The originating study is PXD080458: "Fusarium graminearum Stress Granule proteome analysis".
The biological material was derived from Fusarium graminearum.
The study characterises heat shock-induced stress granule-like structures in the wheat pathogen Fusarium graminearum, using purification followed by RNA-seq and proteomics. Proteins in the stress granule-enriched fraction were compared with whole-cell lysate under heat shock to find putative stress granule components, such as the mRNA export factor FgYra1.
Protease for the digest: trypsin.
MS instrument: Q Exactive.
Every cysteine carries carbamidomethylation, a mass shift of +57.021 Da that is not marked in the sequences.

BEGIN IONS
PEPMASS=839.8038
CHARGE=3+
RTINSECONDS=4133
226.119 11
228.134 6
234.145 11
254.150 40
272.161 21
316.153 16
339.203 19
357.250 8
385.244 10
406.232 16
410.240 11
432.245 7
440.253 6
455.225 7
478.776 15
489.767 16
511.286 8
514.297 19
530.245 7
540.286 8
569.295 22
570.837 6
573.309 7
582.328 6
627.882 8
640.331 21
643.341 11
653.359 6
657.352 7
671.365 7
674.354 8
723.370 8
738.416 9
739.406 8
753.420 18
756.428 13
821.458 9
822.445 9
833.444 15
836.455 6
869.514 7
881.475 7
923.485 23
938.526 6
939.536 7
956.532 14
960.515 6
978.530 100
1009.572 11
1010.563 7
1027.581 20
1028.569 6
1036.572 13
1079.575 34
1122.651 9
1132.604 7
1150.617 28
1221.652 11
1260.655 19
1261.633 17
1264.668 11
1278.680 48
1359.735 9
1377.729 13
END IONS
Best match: ASIINTASVVALVGAATPQLAYTASK
Confidence in the match: confident
Molecular formula: C112H189N29O36; Explained intensity: 72%; Stretches of unproven order: A1-I3, N5-A7, S8-V10, T23-A24, S25-K26
Annotated peaks:
ion	m/z
y2+ +SK	234.15
y4+ +TA	406.23
y5+ +Y	569.30
y6+ +A	640.33
y7+ +L	753.42
y8+ +Q	881.48
y9+ +P	978.53
y9++	489.77
y10+ +T	1079.58
y10++	540.29
y11+ +A	1150.62
y12+ +A	1221.65
y13+ +G	1278.68
y14+ +V	1377.73
b3+ +ASI	272.16
b4+ +I	385.24
b7+ +NTA	671.37
b10+ +SVV	956.53
b11+ +A	1027.58
y9-H2O+	960.52
y11-H2O+	1132.60
y13-H2O+	1260.66
y13-NH3+	1261.63
y14-H2O+	1359.74
b3-H2O+	254.15
b6-H2O+	582.33
b7-H2O+	653.36
b10-H2O+	938.53
b11-H2O+	1009.57
b11-NH3+	1010.56
b12-H2O+	1122.65
a4+	357.25
PQ internal	226.12
IN internal	228.13
PQL internal	339.20
PQLA internal	410.24
TPQL internal	440.25
PQLAY internal	573.31
PQLAYT internal	674.35
b10-H2O+ isotope	939.54